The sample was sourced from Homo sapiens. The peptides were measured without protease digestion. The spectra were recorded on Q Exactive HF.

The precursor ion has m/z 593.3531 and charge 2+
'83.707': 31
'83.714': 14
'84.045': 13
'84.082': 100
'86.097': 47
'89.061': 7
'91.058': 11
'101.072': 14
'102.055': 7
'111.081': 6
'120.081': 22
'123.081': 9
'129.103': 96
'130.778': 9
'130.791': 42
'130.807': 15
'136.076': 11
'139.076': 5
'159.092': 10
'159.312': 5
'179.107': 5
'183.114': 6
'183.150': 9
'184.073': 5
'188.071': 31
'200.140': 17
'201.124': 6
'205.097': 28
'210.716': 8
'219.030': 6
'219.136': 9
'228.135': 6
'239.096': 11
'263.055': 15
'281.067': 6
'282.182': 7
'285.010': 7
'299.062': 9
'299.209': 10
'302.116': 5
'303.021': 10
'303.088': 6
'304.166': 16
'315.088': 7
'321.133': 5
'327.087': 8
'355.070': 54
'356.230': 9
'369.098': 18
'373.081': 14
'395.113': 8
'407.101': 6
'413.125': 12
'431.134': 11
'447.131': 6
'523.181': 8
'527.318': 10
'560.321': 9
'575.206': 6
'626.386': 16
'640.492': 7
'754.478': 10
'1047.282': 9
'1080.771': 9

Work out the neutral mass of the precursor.
1184.692 Da, obtained as 2 × (m/z − 1.00728).

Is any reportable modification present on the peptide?
No modification to report.

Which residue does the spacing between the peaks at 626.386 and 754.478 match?
The two peaks differ by 128.092; this matches lysine (K), residue mass 128.095.

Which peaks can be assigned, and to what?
[(205.097, "y1 +W"), (304.166, "y2 +V"), (560.321, "y4 +KQ"), (200.140, "b2 +KA"), (299.209, "b3 +V"), (527.318, "b5 +DI"), (626.386, "b6 +V"), (754.478, "b7 +K"), (183.114, "b2-NH3"), (282.182, "b3-NH3"), (84.045, "immonium Q-NH3"), (84.082, "immonium K-NH3"), (86.097, "immonium L/I"), (101.072, "immonium Q"), (159.092, "immonium W")]

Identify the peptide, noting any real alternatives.
  KAVDIVKQVW - 99%

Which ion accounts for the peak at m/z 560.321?
The ion y4 gives the peak at m/z 560.321; it corresponds to the last 4 residues (KQVW), charge 1+.